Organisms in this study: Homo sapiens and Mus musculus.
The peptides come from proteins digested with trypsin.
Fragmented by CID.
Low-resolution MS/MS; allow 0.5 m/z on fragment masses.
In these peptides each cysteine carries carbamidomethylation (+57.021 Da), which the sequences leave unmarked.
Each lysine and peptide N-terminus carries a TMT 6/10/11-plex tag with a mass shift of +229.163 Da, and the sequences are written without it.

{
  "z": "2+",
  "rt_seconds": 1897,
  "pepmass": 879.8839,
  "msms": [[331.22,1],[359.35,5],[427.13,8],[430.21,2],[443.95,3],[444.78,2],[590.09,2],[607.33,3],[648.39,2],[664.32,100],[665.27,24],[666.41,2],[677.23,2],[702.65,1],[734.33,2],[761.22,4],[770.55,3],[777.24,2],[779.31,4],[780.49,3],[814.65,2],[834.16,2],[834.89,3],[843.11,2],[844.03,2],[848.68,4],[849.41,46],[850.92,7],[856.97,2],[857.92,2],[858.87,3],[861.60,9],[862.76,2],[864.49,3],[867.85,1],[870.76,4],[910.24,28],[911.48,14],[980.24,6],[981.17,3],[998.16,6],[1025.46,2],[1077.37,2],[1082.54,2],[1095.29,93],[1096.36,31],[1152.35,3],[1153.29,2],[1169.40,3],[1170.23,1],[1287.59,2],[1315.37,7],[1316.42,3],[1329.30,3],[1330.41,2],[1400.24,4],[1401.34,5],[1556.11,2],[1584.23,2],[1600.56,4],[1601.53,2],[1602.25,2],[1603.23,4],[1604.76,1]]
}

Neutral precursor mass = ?
With 1.00728 as the proton mass, (m/z − 1.00728) × 2 = 1757.753 Da.

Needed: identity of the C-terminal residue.
R, that is, arginine.

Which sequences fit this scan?
#1 EACSGDMDGYP(ox)GVR (firm)

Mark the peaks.
443.95: y4+, 607.33: y5+ +Y, 664.32: y6+ +G, 779.31: y7+ +D, 910.24: y8+ +M, 1169.40: y11+ +SGD, 1329.30: y12+ +C, 359.35: b1+ +E, 849.41: b6+, 980.24: b7+ +M, 1095.29: b8+ +D, 1315.37: b10+ +GY, 427.13: y4-NH3+, 761.22: y7-H2O+, 1077.37: b8-H2O+, 870.76: precursor-H2O++, 665.27: y6+ M+1, 981.17: b7+ M+1, 1096.36: b8+ M+1, 1170.23: y11+ M+1, 1316.42: b10+ M+1, 1330.41: y12+ M+1

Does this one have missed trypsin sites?
There are none.